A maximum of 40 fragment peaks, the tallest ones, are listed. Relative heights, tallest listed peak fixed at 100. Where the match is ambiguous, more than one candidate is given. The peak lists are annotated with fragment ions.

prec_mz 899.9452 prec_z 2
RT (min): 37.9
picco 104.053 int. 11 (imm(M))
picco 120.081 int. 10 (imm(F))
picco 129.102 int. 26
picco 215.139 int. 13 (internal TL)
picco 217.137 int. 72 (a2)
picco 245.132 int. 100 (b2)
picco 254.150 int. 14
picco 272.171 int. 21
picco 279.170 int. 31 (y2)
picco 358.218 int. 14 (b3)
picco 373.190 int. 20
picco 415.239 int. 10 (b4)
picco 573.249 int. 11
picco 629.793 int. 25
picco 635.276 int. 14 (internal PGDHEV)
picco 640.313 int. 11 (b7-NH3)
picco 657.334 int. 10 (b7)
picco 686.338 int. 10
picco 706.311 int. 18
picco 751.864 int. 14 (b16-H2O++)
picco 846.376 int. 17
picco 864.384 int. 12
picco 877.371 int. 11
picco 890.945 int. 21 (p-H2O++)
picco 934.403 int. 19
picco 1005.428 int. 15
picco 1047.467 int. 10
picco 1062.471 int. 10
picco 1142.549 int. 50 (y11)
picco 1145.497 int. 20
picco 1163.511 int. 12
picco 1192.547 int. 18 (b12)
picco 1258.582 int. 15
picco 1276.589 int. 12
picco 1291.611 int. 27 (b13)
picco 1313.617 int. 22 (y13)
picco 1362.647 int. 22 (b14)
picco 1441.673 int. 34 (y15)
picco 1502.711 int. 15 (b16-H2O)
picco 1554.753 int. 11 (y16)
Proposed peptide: MLIGAGNPGDHEVAGTLF - 0.99
Elemental formula: C79H123N21O25S | Calculated mass: 1797.8720 Da | Matched intensity: 64% | Bond coverage: 9 of 17 | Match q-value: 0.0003 | Taxon: Cellulophaga lytica | Observed mass: 1797.876 Da | Cleavage: one end was not made by the enzyme

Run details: The study's record names Cellulophaga lytica and Pseudosulfitobacter pseudonitzschiae. The sample: material: cells from agar colonies; medium: RMAR agar (1.2% agar). Proteins were digested with trypsin. The peptide ions were fragmented by HCD; the mass spectrometer was Orbitrap Exploris 480.